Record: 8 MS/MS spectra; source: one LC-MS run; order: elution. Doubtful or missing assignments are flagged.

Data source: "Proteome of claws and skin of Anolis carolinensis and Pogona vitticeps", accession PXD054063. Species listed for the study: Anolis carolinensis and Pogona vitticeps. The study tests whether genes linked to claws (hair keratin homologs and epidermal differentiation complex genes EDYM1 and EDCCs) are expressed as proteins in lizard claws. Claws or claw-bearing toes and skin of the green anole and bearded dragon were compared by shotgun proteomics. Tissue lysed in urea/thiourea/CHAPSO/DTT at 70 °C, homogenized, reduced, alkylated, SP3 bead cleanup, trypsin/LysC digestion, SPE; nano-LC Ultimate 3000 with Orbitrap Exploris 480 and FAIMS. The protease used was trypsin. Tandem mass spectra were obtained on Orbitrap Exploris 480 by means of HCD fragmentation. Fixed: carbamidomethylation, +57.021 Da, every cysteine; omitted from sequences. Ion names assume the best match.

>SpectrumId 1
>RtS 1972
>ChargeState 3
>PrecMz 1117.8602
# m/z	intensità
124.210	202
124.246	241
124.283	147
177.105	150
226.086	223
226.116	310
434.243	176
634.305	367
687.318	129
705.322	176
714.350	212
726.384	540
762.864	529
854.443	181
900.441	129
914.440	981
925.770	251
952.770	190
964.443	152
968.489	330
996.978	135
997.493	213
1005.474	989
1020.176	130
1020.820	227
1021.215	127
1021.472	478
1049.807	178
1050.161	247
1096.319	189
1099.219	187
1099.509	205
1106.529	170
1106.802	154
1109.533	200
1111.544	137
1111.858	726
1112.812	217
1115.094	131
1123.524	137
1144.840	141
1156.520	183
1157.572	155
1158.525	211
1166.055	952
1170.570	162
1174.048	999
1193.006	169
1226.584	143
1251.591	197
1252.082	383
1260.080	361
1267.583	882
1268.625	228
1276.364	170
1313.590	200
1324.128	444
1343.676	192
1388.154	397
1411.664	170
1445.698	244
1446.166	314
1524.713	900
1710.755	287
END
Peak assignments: 1174.048 -> y25(2+), 1005.474 -> b11, 914.440 -> b20(2+), 1524.713 -> y16, 1267.583 -> y13, 1111.858 -> p-18(3+), 726.384 -> y7, 762.864 -> y16(2+), 1324.128 -> y28(2+), 1388.154 -> y30(2+), 634.305 -> y13(2+), 1260.080 -> y27(2+), 968.489 -> y10, 1710.755 -> y18, 1020.820 -> y33(3+), 1158.525 -> b13-17, 1099.509 -> b24(2+), 1313.590 -> b29(2+), 854.443 -> y9, 705.322 -> b8, 1411.664 -> y15, 177.105 -> a2, 996.978 -> y21(2+), 687.318 -> b8-18
Likeliest peptide: GFSGLDGAKGDP(+15.99)GP(+15.99)AGPKGEP(+15.99)GSP(+15.99)GENGAP(+15.99)GQVGPR
Confidence: 30%
Other contenders: none found

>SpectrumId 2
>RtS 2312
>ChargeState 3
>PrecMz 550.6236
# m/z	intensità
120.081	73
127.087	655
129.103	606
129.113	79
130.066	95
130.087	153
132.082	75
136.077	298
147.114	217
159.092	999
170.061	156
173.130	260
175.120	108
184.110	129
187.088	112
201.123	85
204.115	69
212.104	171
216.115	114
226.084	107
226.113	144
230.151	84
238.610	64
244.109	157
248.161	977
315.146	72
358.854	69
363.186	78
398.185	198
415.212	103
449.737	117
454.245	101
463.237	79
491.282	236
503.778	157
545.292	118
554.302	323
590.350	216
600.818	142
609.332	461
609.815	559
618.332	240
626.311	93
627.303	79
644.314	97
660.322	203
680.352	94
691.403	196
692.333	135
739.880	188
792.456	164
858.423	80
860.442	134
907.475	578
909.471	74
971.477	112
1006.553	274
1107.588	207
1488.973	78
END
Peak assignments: 159.092 -> imm(W), 248.161 -> y2, 129.103 -> y1-18, 907.475 -> y8, 609.815 -> y11-17(2+), 609.332 -> y11-18(2+), 554.302 -> y10(2+), 1006.553 -> y9, 173.130 -> TV-28 internal, 618.332 -> y11(2+), 491.282 -> y4, 147.114 -> y1, 590.350 -> y5, 1107.588 -> y10, 398.185 -> b3-17, 691.403 -> y6, 739.880 -> y13(2+), 212.104 -> b2-17, 792.456 -> y7, 244.109 -> GW internal, 503.778 -> y9(2+), 130.087 -> y1-17, 545.292 -> y10-18(2+), 216.115 -> GW-28 internal, 415.212 -> b3, 454.245 -> y8(2+), 644.314 -> b5, 626.311 -> b5-18, 201.123 -> TV internal, 230.151 -> y2-18, 858.423 -> b7, 627.303 -> b5-17, 363.186 -> y3, 315.146 -> WQ internal
Likeliest peptide: (+43.01)-KGWQTVDTTVKDTK
Confidence: 70%
Other contenders: K(+43.01)GWQTVDTTVKDTK (15%)
The peaks do not settle the modification site.
Source protein: Titin (TTN, A0ABM5EUM0)

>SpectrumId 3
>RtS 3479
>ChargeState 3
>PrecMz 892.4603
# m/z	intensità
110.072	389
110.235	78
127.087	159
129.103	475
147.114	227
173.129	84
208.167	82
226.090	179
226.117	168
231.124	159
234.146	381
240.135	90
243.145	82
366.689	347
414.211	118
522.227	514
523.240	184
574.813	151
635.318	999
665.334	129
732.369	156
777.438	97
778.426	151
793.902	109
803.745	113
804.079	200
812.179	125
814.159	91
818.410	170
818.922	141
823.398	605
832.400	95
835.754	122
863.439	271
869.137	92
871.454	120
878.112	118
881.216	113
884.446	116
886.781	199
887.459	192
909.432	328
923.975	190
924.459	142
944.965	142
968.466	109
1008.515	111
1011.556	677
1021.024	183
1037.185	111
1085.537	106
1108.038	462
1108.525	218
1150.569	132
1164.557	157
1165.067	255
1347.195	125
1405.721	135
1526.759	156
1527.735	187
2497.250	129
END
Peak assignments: 635.318 -> b5, 1011.556 -> y8, 823.398 -> b14-18(2+), 522.227 -> b4, 129.103 -> y1-18, 1108.038 -> b18(2+), 110.072 -> imm(H), 234.146 -> y2, 366.689 -> b6(2+), 909.432 -> b8-17, 1165.067 -> b19(2+) 13C, 147.114 -> y1, 1164.557 -> b19(2+), 732.369 -> b6, 1526.759 -> b13, 574.813 -> y9(2+), 665.334 -> PYYQI internal, 832.400 -> b14(2+)
Likeliest peptide: RSYDIPPPPMDEKHPYYQIISK as its M+1 isotope
Confidence: 90%
Other contenders: none found
Cleavages seen: 9 of 21; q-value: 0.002; Source protein: Phosphoglycerate mutase (PGAM2, A0A6J0UGJ9)

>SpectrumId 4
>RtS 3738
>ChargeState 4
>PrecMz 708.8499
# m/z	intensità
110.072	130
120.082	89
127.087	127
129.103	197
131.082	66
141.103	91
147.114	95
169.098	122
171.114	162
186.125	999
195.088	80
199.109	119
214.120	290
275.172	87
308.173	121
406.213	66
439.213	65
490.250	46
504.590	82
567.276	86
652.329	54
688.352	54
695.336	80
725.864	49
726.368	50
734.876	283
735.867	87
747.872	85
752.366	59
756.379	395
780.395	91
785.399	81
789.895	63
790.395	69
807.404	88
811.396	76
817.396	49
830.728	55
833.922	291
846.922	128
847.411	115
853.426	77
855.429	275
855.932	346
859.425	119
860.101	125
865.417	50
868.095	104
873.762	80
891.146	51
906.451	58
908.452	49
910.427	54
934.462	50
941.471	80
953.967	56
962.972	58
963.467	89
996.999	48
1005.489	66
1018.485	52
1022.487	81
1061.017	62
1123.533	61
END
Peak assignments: 186.125 -> a2, 756.379 -> y13(2+), 855.932 -> y15(2+) 13C, 214.120 -> b2, 855.429 -> y15(2+), 129.103 -> y1-18, 171.114 -> LG internal, 110.072 -> imm(H), 846.922 -> y15-17(2+), 308.173 -> LGH internal, 199.109 -> TP internal, 147.114 -> y1, 780.395 -> b7, 963.467 -> y18(2+) 13C, 120.082 -> imm(F), 275.172 -> y3, 747.872 -> y13-17(2+), 504.590 -> y13(3+), 1022.487 -> b10, 195.088 -> GH internal, 873.762 -> y24(3+), 406.213 -> y4, 439.213 -> LGHM internal, 1123.533 -> b11, 962.972 -> y18(2+), 953.967 -> y18-18(2+), 652.329 -> b6, 910.427 -> b17-17(2+), 1018.485 -> y19-17(2+), 865.417 -> y8-17, 934.462 -> y17(2+), 908.452 -> b8
Likeliest peptide: NVLGHMQQGGTPTPFDRNFGTK(+43.01)MGAK
Confidence: 30%
Other contenders: none found

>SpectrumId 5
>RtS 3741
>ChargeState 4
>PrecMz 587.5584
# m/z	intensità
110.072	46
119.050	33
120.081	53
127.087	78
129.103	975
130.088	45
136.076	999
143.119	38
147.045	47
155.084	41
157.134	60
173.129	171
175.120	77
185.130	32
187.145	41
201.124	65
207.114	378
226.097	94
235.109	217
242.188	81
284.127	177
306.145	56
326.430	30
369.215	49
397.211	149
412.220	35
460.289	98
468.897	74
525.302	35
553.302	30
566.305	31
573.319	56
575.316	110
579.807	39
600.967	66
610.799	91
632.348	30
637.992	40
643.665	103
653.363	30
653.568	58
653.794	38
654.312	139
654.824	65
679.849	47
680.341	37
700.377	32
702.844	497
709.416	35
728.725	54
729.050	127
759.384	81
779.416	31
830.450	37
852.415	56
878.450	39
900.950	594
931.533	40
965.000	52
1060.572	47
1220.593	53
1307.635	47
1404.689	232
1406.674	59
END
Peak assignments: 136.076 -> imm(Y), 900.950 -> y16(2+), 702.844 -> y12(2+), 207.114 -> a2, 1404.689 -> y12, 235.109 -> b2, 284.127 -> PGE internal, 397.211 -> PGEL internal, 654.312 -> y11(2+), 575.316 -> y5, 643.665 -> y17(3+), 460.289 -> y4, 610.799 -> y10(2+), 242.188 -> LK internal, 759.384 -> y13(2+), 127.087 -> PG-28 internal, 175.120 -> y1, 468.897 -> y12(3+), 600.967 -> y16(3+), 157.134 -> AL-28 internal, 306.145 -> b3, 852.415 -> y15(2+), 728.725 -> y20(3+), 1220.593 -> y10, 965.000 -> y17(2+), 1060.572 -> y9, 1307.635 -> y11, 155.084 -> PG internal, 931.533 -> y8, 878.450 -> b16-17(2+), 830.450 -> b8, 412.220 -> KPGE internal, 185.130 -> AL internal
Likeliest peptide: YAALKPGELPSCES(+27.99)LKDTIAR
Confidence: 85%
Other contenders: none found
Cleavages seen: 15 of 20; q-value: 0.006; Source protein: Phosphoglycerate mutase (PGAM2, A0A6J0UGJ9)

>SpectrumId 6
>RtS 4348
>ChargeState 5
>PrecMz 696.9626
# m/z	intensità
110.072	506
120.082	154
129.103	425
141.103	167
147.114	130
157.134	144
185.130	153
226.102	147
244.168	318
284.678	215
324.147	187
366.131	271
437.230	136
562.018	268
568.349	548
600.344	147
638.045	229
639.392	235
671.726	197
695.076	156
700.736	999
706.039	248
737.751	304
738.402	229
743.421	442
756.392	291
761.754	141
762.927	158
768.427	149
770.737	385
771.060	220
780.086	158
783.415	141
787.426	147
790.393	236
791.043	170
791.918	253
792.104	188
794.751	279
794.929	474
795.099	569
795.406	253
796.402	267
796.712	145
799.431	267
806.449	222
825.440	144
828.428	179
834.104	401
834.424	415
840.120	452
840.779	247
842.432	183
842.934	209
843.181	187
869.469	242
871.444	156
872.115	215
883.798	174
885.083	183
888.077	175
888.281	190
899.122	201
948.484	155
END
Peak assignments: no assignments
Likeliest peptide: no reliable match

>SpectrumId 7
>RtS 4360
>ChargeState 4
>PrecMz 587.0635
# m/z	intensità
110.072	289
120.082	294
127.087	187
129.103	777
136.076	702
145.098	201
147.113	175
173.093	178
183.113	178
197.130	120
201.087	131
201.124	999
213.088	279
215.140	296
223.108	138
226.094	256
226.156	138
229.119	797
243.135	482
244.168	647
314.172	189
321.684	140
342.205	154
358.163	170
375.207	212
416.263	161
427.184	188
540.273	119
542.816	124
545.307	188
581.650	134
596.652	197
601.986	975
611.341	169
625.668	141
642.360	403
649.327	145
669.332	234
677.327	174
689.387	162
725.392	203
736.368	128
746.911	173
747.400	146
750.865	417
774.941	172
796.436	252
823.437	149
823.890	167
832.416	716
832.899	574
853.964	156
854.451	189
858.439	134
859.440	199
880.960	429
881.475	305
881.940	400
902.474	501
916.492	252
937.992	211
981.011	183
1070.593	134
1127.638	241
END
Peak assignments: 201.124 -> a2, 601.986 -> y16(3+), 229.119 -> b2, 129.103 -> y1-18, 244.168 -> y2, 902.474 -> y16(2+), 642.360 -> y5-17, 110.072 -> imm(H), 796.436 -> y14(2+), 1127.638 -> y10, 375.207 -> y3, 937.992 -> y17(2+), 314.172 -> IEA internal, 427.184 -> PDVD internal, 147.113 -> y1, 677.327 -> PDVDLH internal, 746.911 -> y13(2+), 358.163 -> DIE internal, 689.387 -> y12(2+), 853.964 -> y15(2+), 342.205 -> b3, 625.668 -> y17(3+), 321.684 -> y5-17(2+), 226.156 -> y2-18, 1070.593 -> y9
Likeliest peptide: LDIEAPDVDLHGPEGKLK(+43.01)MPK
Confidence: 45%
Other contenders: LDIEAPDVDLHGPEGK(+43.01)LKMPK (30%)
The peaks do not settle the modification site.

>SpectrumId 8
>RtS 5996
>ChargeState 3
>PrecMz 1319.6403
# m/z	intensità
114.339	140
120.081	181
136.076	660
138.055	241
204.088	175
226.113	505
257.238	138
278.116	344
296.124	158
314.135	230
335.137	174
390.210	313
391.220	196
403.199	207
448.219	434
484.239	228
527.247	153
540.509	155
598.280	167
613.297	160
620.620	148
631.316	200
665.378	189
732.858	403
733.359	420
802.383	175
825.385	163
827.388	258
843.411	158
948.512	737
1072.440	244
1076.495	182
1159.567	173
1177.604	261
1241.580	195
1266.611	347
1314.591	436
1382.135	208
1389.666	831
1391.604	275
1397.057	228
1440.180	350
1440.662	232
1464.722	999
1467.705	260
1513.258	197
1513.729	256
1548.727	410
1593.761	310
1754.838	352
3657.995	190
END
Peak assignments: 1464.722 -> y12, 948.512 -> y7, 136.076 -> imm(Y), 448.219 -> b4, 733.359 -> y12(2+) 13C, 1548.727 -> y27(2+), 732.858 -> y12(2+), 1754.838 -> y31(2+), 390.210 -> y3, 1593.761 -> y13, 1177.604 -> b11, 314.135 -> PDT internal, 484.239 -> PDTVA internal, 665.378 -> y5, 120.081 -> imm(F), 335.137 -> GYN internal, 1159.567 -> b11-18, 296.124 -> PDT-18 internal
Likeliest peptide: IGYNPDTVAFVPISGWN(+0.98)GDNMLEPSSNMPWFKGWK as its M+1 isotope
Confidence: 35%
Other contenders: IGYNPDTVAFVPISGWNGDNMLEPSSNMPWFKGWK as its M+2 isotope (15%); IGYNPDTVAFVPISGWNGDN(+0.98)MLEPSSNMPWFKGWK as its M+1 isotope (10%)
Deamidation and a 13C precursor both add about 1 Da.